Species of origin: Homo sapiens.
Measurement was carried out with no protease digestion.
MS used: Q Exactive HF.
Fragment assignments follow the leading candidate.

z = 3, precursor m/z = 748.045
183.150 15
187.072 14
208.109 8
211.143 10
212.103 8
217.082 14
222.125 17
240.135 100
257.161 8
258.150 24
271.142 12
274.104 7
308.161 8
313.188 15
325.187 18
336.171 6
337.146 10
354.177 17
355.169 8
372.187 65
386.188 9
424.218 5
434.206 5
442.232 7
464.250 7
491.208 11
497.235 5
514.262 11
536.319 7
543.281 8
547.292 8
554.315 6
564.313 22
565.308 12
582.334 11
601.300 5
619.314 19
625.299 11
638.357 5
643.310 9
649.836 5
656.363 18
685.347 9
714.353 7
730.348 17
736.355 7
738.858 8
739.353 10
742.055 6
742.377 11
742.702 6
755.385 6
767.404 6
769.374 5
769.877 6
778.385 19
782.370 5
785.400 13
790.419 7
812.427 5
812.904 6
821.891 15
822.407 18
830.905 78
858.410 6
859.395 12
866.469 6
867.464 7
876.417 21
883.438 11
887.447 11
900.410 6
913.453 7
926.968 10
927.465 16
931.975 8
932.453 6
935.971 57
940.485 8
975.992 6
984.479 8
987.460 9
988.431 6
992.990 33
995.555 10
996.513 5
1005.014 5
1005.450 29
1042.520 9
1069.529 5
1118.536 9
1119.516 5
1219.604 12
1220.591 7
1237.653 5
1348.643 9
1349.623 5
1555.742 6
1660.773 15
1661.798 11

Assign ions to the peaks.
491.21 (y(5)) | 619.31 (y(6)) | 876.42 (y(8)) | 1005.45 (y(9)) | 1118.54 (y(10)) | 1219.60 (y(11)) | 1348.64 (y(12)) | 738.86 (y(13)++) | 782.37 (y(14)++) | 1660.77 (y(15)) | 830.91 (y(15)++) | 887.45 (y(16)++) | 935.97 (y(17)++) | 992.99 (y(18)++) | 258.15 (b(2)) | 372.19 (b(3)) | 582.33 (b(5)) | 1237.65 (b(11)) | 812.43 (b(14)++) | 940.49 (b(16)++) | 975.99 (b(17)++) | 217.08 (y(2)-H2O) | 274.10 (y(3)-H2O) | 601.30 (y(6)-H2O) | 730.35 (y(7)-H2O) | 858.41 (y(8)-H2O) | 859.40 (y(8)-NH3) | 987.46 (y(9)-H2O) | 988.43 (y(9)-NH3) | 821.89 (y(15)-H2O++) | 822.41 (y(15)-NH3++) | 926.97 (y(17)-H2O++) | 927.47 (y(17)-NH3++) | 984.48 (y(18)-NH3++) | 240.14 (b(2)-H2O) | 354.18 (b(3)-H2O) | 355.17 (b(3)-NH3) | 564.31 (b(5)-H2O) | 565.31 (b(5)-NH3) | 739.35 (b(13)-NH3++) | 867.46 (b(15)-H2O++) | 931.98 (b(16)-NH3++) | 995.56 (b(18)-H2O++) | 742.06 (prec-H2O+++) | 742.38 (prec-NH3+++) | 183.15 (int PL-CO) | 187.07 (int GE) | 211.14 (int PL) | 212.10 (int NP) | 257.16 (int KQ) | 313.19 (int PSK) | 325.19 (int NPL) | 442.23 (int PSKE) | 514.26 (int QEKQ) | 543.28 (int PSKET) | 656.36 (int PSKETI) | 742.70 (prec-NH3+++ M+1) | 1220.59 (y(11) M+1) | 1661.80 (y(15) M+1)

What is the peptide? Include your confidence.
EKNPLPSKETIEQEKQAGES
Assignment confidence: almost certain